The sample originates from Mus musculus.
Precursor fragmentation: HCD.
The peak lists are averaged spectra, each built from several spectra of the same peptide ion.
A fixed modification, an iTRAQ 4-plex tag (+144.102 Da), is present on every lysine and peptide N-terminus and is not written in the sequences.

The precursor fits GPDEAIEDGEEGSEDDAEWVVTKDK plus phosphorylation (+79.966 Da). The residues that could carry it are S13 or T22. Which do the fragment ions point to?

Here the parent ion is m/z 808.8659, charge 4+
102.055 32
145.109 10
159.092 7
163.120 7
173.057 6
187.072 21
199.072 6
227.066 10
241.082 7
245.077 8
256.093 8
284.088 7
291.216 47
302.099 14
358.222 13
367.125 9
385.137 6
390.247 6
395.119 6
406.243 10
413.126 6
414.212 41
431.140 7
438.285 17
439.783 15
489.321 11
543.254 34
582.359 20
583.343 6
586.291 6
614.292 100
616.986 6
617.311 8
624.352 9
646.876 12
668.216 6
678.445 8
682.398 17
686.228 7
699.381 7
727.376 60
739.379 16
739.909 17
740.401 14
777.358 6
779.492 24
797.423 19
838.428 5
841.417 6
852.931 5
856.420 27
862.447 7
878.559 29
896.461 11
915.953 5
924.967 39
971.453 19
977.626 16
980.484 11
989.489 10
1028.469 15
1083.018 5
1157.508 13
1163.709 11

Modified at S13: GPDEAIEDGEEGS(+79.97)EDDAEWVVTKDK. y7^2 at 582.359, y4 at 779.492 and y5 at 878.559 can be explained by S13 but not by T22.

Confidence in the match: secure, 99%
Peak assignments:
mz,ion
102.055,E immonium
145.109,whole tag
159.092,W immonium
173.057,internal-DG
187.072,internal-GE
227.066,internal-DE-H2O
245.077,internal-DE
284.088,internal-EDG-H2O
291.216,y1
302.099,internal-EDG
390.247,y4^2
406.243,y2
414.212,b3
431.140,internal-EDGE
439.783,y5^2
489.321,y6^2
543.254,b4
582.359,y7^2
586.291,a5
614.292,b5
646.876,y8^2
678.445,y3
682.398,y9^2
699.381,a6
727.376,b6
739.909,y10^2
740.401,y10^2 iso1
779.492,y4
797.423,y11^2
856.420,b7
878.559,y5
896.461,y13-H3PO4^2
924.967,y14-H3PO4^2
971.453,b8
977.626,y6
989.489,y15-H3PO4^2
1028.469,b9
1157.508,b10
1163.709,y7